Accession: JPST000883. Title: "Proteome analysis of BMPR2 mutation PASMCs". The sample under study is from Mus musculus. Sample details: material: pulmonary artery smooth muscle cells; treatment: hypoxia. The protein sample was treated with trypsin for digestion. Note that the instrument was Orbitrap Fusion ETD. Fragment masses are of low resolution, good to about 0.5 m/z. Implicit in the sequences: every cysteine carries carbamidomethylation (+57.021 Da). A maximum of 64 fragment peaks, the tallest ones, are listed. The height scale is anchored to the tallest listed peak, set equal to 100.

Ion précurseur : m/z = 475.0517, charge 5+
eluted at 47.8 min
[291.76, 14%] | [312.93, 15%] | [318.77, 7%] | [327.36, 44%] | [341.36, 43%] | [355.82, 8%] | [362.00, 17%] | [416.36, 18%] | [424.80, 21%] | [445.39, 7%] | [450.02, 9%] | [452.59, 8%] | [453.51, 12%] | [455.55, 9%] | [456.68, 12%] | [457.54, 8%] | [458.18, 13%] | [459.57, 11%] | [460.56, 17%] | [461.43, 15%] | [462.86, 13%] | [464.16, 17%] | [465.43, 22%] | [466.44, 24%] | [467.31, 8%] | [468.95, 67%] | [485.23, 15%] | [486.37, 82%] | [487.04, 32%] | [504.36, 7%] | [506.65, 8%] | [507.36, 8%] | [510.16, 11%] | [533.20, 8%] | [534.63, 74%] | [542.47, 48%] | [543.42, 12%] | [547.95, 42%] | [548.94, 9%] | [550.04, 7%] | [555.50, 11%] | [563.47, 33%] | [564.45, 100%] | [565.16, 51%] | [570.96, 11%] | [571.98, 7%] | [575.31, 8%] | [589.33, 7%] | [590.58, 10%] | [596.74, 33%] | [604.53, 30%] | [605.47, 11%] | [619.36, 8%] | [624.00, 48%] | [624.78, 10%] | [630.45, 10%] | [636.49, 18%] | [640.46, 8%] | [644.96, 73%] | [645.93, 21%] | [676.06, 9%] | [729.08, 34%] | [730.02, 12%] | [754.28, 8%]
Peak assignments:
y5^2	355.82
y7^2	468.95
y8^2	542.47
y9^2	624.00
y11^2	729.08
y11^3	486.37
b4	485.23
b6^2	341.36
b10^2	563.47
b11^2	644.96
Peptide matches: {"NKQNPVYAPLYFPEELHRR": "99%"}
Modifications: none; Monoisotopic mass: 2370.2233 Da; Explained intensity: 32%; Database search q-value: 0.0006; From protein: Heme oxygenase 1 (Hmox1, P14901); Residues: 68-86; Protein's organism: Mus musculus; Residues the ladder does not order: N1-N4, P5-V6, Y7-A8, P9-L10, P13-E14, E15-R19